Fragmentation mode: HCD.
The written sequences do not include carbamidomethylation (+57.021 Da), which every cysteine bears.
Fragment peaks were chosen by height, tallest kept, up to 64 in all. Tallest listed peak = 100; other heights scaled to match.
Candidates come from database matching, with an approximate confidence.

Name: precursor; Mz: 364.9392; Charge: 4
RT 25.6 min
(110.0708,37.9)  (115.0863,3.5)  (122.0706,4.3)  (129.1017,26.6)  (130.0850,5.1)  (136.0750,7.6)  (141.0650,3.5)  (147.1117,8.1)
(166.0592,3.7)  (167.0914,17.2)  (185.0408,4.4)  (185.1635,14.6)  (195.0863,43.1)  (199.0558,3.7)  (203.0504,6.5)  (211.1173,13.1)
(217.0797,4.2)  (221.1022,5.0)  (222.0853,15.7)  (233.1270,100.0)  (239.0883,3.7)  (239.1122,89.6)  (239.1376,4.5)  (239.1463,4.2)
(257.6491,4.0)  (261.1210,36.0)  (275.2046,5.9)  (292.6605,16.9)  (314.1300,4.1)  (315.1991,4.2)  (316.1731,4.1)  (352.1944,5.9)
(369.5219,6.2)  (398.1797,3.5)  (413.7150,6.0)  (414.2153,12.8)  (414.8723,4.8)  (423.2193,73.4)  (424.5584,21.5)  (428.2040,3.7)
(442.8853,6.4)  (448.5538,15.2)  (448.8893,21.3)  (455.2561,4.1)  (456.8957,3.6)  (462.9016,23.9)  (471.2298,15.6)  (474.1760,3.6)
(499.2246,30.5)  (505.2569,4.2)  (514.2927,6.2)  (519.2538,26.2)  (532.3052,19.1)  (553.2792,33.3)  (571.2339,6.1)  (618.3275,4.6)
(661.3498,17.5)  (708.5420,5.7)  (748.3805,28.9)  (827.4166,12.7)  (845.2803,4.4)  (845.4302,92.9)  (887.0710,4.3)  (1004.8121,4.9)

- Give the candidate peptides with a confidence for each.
  LTHPYPSEEQKK
Reliability: 99%

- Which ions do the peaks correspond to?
  110.0708 = immonium H, 129.1017 = y1-18, 130.0850 = y1-17, 136.0750 = immonium Y, 147.1117 = y1, 257.6491 = y4-18^2, 275.2046 = y2, 314.1300 = PSE internal, 352.1944 = b3, 398.1797 = HPY internal, 414.2153 = y7-18^2, 414.8723 = y10^3, 423.2193 = y7^2, 448.5538 = y11^3, 448.8893 = y11^3 isotope, 474.1760 = SEEQ internal, 499.2246 = THPY internal, 514.2927 = y4-18, 532.3052 = y4, 553.2792 = y9^2, 571.2339 = PSEEQ internal, 661.3498 = y5, 748.3805 = y6, 827.4166 = y7-18, 845.4302 = y7

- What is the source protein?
  Homeobox protein Meis1 (MEIS1, O00470), residues 295 to 306 (shared; other genes: 1).

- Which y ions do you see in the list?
  y1, y2, y4, y5, y6, y7, y9, y10 and y11.

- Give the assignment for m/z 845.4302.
  The ion y7 accounts for m/z 845.4302: the last 7 residues (PSEEQKK), charge 1+.